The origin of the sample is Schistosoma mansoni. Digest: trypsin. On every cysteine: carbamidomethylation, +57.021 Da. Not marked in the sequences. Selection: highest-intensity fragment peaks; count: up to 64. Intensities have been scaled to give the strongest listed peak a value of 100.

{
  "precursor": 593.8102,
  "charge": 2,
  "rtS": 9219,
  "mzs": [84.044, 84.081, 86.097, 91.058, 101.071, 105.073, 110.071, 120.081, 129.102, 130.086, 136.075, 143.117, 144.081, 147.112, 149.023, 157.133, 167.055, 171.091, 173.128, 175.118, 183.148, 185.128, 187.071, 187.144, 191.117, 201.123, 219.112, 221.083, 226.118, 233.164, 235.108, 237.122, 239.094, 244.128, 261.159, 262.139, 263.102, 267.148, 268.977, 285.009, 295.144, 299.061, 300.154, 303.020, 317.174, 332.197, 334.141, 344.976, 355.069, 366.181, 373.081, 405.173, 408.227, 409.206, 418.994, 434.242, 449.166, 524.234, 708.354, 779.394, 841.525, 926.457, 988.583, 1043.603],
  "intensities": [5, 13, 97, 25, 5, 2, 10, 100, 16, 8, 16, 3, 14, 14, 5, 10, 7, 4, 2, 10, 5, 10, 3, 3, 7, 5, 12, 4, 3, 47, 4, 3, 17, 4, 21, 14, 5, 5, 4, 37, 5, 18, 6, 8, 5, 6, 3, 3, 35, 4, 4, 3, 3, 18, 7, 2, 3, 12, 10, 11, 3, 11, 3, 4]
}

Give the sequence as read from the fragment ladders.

With m/z 593.8102 and charge 2+, the precursor has a neutral mass of 1185.606 Da.

Stepping through the y ions from the C-terminus, beginning from water plus a proton (19.018):
y1 147.112: +128.094 = K
y2 262.139: +115.027 = D
y3 409.206: +147.067 = F
y4 524.234: +115.028 = D
y6 708.354: +184.120 = possibly A + L/I
y7 779.394: +71.040 = A
y8 926.457: +147.063 = F
Difference between MH+ and the last y ion: 260.16 = possibly F + L/I

b ions, from the N-terminus, starting at a proton (1.007):
b2 261.159: +260.152 = possibly F + L/I
b3 408.227: +147.068 = F

What the steps support is <260.152>FA<184.120>DFDK; they leave the rest open.

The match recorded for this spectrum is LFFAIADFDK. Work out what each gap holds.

- LF: calculated 260.152, observed 260.152
- IA: calculated 184.121, observed 184.120
Whole peptide: calculated 1185.607 Da, measured 1185.606.

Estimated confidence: high, 99%
Annotation: 147.112 y1, 262.139 y2, 409.206 y3, 524.234 y4, 708.354 y6, 779.394 y7, 926.457 y8, 261.159 b2, 408.227 b3, 129.102 y1-H2O, 130.086 y1-NH3, 244.128 y2-H2O, 233.164 a2, 157.133 int. AI-CO, 185.128 int. AI, 187.071 int. AD, 191.117 int. FA-CO, 219.112 int. FA, 235.108 int. DF-CO, 263.102 int. DF, 267.148 int. FF-CO, 295.144 int. FF, 300.154 int. IAD, 332.197 int. FAI, 334.141 int. ADF, 366.181 int. FFA, 449.166 int. ADFD, 84.081 Imm-K-NH3, 86.097 Imm-L/I, 120.081 Imm-F